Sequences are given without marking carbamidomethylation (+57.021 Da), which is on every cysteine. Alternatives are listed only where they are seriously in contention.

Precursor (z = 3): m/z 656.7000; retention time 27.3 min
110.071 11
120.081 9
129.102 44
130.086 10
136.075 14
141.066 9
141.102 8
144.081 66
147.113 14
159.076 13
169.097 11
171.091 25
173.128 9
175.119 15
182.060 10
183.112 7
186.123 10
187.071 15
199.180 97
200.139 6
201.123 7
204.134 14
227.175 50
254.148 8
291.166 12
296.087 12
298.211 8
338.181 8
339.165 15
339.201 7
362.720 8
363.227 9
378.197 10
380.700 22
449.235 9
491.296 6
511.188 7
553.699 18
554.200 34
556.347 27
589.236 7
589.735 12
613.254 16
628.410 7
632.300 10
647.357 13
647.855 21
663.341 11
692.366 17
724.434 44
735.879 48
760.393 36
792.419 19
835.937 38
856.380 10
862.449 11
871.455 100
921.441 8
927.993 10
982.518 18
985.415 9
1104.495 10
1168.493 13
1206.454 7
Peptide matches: {"LLASLSGSTRPPPIEASSGK": "99%"}
PTMs: none
Chemical formula: C85H146N24O29
Bonds covered: 12 of 19
Source protein: Multiple epidermal growth factor-like domains protein 8 (MEGF8, Q7Z7M0)
Taxon: Homo sapiens
Precursor neutral mass: 1967.078 Da
Fragment assignments:
110.071 11 n/a
120.081 9 n/a
129.102 44 y_1-H2O
130.086 10 y_1-NH3
136.075 14 n/a
141.066 9 AS-H2O internal
141.102 8 n/a
144.081 66 n/a
147.113 14 y_1
159.076 13 AS internal
169.097 11 n/a
171.091 25 n/a
173.128 9 SL-CO internal
175.119 15 n/a
182.060 10 n/a
183.112 7 SL-H2O internal
186.123 10 y_2-H2O
187.071 15 n/a
199.180 97 a_2
200.139 6 n/a
201.123 7 SL internal
204.134 14 y_2
227.175 50 b_2
254.148 8 n/a
291.166 12 y_3
296.087 12 n/a
298.211 8 b_3
338.181 8 n/a
339.165 15 n/a
339.201 7 n/a
362.720 8 n/a
363.227 9 n/a
378.197 10 y_4
380.700 22 n/a
449.235 9 y_5
491.296 6 n/a
511.188 7 n/a
553.699 18 n/a
554.200 34 n/a
556.347 27 n/a
589.236 7 n/a
589.735 12 n/a
613.254 16 n/a
628.410 7 n/a
632.300 10 n/a
647.357 13 n/a
647.855 21 n/a
663.341 11 n/a
692.366 17 y_14++
724.434 44 n/a
735.879 48 y_15++
760.393 36 n/a
792.419 19 y_16++
835.937 38 y_17++
856.380 10 n/a
862.449 11 y_18-H2O++
871.455 100 y_18++
921.441 8 n/a
927.993 10 y_19++
982.518 18 y_10
985.415 9 n/a
1104.495 10 n/a
1168.493 13 n/a
1206.454 7 n/a

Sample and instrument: The biological source of the sample is Homo sapiens. Sample details: material: urine; clinical group: healthy; extract: protein fraction (ultrafiltration retentate, digested); fraction: fraction 6; method: LC-MS/MS, Q Exactive. These are HCD spectra.